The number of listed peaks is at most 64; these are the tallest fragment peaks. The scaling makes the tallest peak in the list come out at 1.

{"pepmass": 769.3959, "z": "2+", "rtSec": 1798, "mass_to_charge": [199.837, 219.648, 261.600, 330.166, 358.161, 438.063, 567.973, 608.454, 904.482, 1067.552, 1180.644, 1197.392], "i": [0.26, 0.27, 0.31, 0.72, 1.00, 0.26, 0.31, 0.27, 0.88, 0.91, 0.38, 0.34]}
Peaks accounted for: 330.17 [a3] | 358.16 [b3] | 904.48 [y9] | 1067.55 [y10] | 1180.64 [y11]
Match: [+42.0106]-SDILYGNSLSNGKK [uncertain]

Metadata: Experimental condition: organism: Plasmodium falciparum. Peptides were produced with trypsin as the protease. Fragmentation technique: HCD.